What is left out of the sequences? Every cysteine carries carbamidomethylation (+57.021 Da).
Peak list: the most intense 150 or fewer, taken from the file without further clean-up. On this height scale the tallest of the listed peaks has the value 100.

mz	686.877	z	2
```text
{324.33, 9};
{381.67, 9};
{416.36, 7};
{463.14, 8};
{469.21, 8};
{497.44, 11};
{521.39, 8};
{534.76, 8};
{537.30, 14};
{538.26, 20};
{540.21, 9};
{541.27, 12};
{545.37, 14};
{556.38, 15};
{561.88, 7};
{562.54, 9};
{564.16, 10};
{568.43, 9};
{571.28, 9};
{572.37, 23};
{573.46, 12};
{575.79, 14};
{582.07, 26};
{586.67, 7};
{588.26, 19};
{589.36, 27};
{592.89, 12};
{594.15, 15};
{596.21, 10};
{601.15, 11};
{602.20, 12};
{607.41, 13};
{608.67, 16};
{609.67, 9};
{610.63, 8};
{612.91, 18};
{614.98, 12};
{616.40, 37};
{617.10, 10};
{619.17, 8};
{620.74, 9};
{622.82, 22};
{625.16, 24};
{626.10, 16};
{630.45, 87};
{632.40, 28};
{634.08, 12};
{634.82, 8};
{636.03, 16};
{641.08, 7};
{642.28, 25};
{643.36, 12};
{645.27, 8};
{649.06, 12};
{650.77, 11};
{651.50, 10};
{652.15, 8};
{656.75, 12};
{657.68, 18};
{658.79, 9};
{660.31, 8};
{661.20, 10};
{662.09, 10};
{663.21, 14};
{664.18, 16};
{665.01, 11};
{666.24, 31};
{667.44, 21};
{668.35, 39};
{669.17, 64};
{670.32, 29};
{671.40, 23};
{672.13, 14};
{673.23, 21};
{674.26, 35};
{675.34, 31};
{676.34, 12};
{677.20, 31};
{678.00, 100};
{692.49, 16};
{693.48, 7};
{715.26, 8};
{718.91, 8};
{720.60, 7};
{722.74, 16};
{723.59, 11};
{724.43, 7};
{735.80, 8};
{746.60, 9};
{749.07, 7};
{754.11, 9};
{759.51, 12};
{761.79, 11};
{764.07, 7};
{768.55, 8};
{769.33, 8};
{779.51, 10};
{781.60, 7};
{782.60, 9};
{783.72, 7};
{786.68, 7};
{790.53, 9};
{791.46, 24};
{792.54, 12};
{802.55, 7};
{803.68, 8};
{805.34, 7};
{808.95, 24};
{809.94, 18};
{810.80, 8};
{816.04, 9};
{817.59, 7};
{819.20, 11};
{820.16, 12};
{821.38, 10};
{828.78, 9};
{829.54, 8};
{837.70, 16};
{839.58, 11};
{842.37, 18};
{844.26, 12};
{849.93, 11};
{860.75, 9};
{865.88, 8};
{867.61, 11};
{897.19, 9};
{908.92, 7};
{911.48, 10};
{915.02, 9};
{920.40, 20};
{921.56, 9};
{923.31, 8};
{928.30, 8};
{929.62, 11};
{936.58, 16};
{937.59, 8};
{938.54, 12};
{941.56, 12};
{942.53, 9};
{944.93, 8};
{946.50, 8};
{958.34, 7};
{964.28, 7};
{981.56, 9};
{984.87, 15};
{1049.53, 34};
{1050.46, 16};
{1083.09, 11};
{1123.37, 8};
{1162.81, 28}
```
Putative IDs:
  IPIEEVFEQLR (99%)
PTMs: none
Calculated mass: 1371.7398 Da
Bonds covered: 7 of 10
Protein: Plasma membrane ATPase (KP509_26G005900, A0A8T2RKD9)
Position in protein: 23-33
Taxon: Ceratopteris richardii
Neutral mass: 1371.739 Da
Order not fixed by the main ion series: P2-I3, Q9-R11
Interpreted peaks:
- b3+, 324.33
- y3+, 416.36
- y4+, 545.37
- y10++, 630.45
- prec-H2O++, 678.00
- y5+, 692.49
- y5+ isotope, 693.48
- y6+, 791.46
- y6+ isotope, 792.54
- y7+, 920.40
- y7+ isotope, 921.56
- y8+, 1049.53
- y8+ isotope, 1050.46

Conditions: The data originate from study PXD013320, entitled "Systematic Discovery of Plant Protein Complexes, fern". The sample is from Ceratopteris richardii. The sample: run type: fraction series; material: frond extract; extract: native extract, size exclusion chromatography. Cleaved with trypsin. The instrument used was Orbitrap Fusion. Fragment m/z values are accurate only to about 0.5.